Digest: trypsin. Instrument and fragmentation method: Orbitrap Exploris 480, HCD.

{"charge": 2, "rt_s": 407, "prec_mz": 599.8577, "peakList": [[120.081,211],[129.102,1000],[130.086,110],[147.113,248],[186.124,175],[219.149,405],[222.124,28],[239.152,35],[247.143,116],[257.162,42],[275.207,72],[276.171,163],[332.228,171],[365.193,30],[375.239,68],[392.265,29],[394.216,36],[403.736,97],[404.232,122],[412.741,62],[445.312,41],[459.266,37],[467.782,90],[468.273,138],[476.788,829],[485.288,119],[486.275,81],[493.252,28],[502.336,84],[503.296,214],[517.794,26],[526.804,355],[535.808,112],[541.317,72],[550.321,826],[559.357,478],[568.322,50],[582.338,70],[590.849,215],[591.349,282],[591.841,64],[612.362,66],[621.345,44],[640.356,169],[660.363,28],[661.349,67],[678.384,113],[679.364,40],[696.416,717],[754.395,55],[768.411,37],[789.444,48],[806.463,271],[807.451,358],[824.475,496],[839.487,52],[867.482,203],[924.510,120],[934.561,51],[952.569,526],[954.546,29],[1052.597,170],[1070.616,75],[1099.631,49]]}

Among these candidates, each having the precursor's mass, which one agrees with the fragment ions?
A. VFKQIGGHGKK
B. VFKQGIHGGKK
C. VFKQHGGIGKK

Answer: C (VFKQHGGIGKK). Counting the matched b and y ions gives 17 for A, 17 for B and 22 for C.

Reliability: confident, 99%
Peaks accounted for:
mz,ion
129.102,y1-18
476.788,y9^2
550.321,y10^2
696.416,y7
952.569,y9
824.475,y8
559.357,y6
219.149,a2
807.451,y8-17
526.804,b10^2
591.349,p-17^2
147.113,y1
590.849,p-18^2
503.296,b4
120.081,imm F
867.482,b8
186.124,internal GK
332.228,y3
1052.597,b10
640.356,b5
276.171,internal FK
468.273,y9-17^2
404.232,y8-17^2
924.510,b9
485.288,b4-18
247.143,b2
130.086,y1-17
502.336,y5
486.275,b4-17
275.207,y2
375.239,b3
612.362,a5
412.741,y8^2
754.395,b7
839.487,a8
1099.631,y10
257.162,internal KQ
445.312,y4
679.364,b6-18
394.216,internal KQH
365.193,internal HGGI
517.794,b10-18^2